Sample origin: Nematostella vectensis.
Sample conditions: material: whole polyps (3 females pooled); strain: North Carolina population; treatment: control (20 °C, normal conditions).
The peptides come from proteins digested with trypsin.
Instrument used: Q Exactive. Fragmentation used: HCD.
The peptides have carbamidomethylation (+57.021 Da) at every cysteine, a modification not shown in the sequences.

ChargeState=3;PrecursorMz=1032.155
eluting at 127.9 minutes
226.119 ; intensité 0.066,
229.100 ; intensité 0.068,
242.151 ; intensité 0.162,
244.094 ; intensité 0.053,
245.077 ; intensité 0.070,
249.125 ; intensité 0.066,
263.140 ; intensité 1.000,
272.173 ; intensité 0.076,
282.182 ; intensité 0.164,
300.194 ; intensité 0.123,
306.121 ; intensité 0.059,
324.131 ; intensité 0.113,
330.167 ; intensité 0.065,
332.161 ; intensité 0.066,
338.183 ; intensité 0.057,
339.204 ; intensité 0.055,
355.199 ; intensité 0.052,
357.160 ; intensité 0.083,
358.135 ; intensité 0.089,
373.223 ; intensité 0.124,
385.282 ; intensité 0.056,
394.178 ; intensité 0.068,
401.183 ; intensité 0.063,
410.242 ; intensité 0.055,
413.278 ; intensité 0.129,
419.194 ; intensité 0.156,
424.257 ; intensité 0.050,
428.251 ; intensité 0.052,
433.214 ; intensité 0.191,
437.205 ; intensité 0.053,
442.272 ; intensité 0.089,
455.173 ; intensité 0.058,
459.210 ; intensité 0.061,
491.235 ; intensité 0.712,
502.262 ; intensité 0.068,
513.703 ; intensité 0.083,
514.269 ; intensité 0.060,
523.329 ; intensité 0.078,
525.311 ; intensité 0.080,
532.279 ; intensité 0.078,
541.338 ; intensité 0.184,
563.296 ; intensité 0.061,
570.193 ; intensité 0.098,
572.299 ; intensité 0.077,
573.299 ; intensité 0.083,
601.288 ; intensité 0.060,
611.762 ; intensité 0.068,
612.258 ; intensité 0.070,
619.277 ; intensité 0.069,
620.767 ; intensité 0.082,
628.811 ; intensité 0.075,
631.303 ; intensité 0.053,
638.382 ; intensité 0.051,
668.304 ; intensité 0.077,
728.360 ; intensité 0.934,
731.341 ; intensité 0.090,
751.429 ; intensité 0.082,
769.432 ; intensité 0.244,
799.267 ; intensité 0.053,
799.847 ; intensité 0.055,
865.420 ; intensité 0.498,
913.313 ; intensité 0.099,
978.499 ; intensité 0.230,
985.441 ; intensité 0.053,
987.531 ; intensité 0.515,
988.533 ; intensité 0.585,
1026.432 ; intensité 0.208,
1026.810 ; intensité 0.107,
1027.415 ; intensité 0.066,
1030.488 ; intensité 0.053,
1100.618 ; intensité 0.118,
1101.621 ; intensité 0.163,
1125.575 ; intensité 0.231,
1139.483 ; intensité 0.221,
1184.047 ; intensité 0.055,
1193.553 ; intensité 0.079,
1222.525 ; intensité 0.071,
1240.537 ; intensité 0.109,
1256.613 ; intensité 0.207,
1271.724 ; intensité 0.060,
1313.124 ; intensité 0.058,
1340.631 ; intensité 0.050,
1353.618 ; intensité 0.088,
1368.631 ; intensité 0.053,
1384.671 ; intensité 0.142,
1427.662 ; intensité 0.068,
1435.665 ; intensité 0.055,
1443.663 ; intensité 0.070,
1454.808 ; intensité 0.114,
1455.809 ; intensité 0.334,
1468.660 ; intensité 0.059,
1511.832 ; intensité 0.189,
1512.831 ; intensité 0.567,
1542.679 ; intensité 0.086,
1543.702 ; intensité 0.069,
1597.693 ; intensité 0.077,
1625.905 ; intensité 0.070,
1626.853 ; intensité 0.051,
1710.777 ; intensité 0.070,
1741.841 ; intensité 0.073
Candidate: HADMDNDNLLTIDELQMFIHPEETPR (prob. 0.99)
Modified residues: none
Molecular formula: C132H204N36O46S2
Intensity explained: 36%
Cleavages seen: 22 of 25
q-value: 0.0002
Precursor neutral mass: 3093.443 Da
Explained peaks: 272.17 = y2; 373.22 = y3; 502.26 = y4; 631.30 = y5; 728.36 = y6; 865.42 = y7; 433.21 = y7++; 978.50 = y8; 1125.58 = y9; 563.30 = y9++; 1256.61 = y10; 628.81 = y10++; 1384.67 = y11; 1741.84 = y14; 1443.66 = y24++; 324.13 = b3; 455.17 = b4; 570.19 = b5; 799.27 = b7; 913.31 = b8; 513.70 = b9++; 1139.48 = b10; 1240.54 = b11; 620.77 = b11++; 1353.62 = b12; 1468.66 = b13; 1597.69 = b14; 1710.78 = b15; 985.44 = b17++; 1184.05 = b20++; 306.12 = b3-H2O; 1222.53 = b11-H2O; 611.76 = b11-H2O++; 612.26 = b11-NH3++; 668.30 = b12-H2O++; 330.17 = internal TID; 459.21 = internal TIDE